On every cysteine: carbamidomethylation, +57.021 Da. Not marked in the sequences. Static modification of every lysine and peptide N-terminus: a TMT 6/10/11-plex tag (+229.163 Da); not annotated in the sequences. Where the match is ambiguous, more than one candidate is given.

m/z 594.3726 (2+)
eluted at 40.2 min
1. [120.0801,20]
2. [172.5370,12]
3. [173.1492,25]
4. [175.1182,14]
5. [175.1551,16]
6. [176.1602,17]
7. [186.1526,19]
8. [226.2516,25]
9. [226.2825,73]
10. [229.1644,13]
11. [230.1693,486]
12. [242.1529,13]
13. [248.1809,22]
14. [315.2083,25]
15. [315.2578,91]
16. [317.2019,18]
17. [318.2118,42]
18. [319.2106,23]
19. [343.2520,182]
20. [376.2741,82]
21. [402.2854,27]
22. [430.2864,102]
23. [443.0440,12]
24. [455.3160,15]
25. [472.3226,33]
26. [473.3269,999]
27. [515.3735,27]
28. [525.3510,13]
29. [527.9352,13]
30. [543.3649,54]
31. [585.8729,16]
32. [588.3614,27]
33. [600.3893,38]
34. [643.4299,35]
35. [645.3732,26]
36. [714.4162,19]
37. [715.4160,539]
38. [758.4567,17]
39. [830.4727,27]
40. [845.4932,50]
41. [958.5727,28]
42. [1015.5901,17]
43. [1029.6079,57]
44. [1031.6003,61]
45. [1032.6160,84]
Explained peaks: [(230.1693, "whole tag"), (315.2578, "a1"), (343.2520, "b1"), (376.2741, "y1"), (402.2854, "a2"), (430.2864, "b2"), (455.3160, "y2-H2O"), (473.3269, "y2"), (515.3735, "a3"), (543.3649, "b3"), (600.3893, "b4"), (645.3732, "y4"), (715.4160, "b5"), (758.4567, "y5"), (845.4932, "y6")]
Top candidate: LSLGDPK
Confidence in the match: confident
Modifications: only the fixed ones
Molecular formula: C48[13C]8H96N10[15N]2O15
Protein: Insulin receptor substrate 1 (IRS1, P35568)
Protein positions: 861-867
Protein's organism: Homo sapiens
Stretches of unproven order: none

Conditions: Sample source (organism): Homo sapiens. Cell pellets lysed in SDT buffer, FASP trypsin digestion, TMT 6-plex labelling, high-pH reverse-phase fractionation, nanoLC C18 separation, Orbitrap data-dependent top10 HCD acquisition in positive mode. Sample conditions: strain: SaOS-2; material: osteosarcoma cells; tmt mix: MST4 overexpression and empty vector control, three replicates each. For digestion, trypsin was used. Fragmentation: HCD; instrument: Orbitrap Fusion.